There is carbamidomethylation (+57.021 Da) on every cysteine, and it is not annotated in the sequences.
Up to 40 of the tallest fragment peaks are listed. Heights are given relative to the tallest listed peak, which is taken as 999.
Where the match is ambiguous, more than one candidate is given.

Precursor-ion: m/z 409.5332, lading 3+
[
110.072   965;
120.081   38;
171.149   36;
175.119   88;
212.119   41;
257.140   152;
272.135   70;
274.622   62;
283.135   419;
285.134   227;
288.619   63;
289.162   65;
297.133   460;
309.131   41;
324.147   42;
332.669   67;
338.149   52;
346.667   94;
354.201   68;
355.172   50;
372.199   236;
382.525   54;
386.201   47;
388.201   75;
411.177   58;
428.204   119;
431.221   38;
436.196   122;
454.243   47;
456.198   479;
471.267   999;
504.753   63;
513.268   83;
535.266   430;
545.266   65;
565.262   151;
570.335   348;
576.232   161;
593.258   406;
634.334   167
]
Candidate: HFGNHVVM[Oxidation]NR
Assignment confidence: 0.99
Other contenders: -
Modified residues: oxidation on M8
Monoisotopic mass: 1225.5775 Da
Mass error: +0.3 ppm
Intensity explained: 86%
Bonds covered: 8 of 9
Protein's organism: Homo sapiens
Neutral mass: 1225.578 Da
Ion assignments: [(110.072, "imm(H)"), (120.081, "imm(F)"), (175.119, "y1"), (257.140, "a2"), (272.135, "y2-NH3"), (285.134, "b2"), (288.619, "b5-NH3++"), (289.162, "y2"), (297.133, "b5++"), (309.131, "int GNH"), (324.147, "b3-H2O"), (346.667, "b6++"), (354.201, "y6-CH4SO++"), (372.199, "y3-CH4SO"), (386.201, "y6++"), (388.201, "prec-CH4SO+++"), (428.204, "a4"), (436.196, "y3"), (456.198, "b4"), (471.267, "y4-CH4SO"), (513.268, "y9-CH4SO++"), (535.266, "y4"), (545.266, "y9++"), (565.262, "a5"), (570.335, "y5-CH4SO"), (576.232, "b5-NH3"), (593.258, "b5"), (634.334, "y5")]

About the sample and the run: Organism(s): Homo sapiens. Ion dissociation was performed by HCD.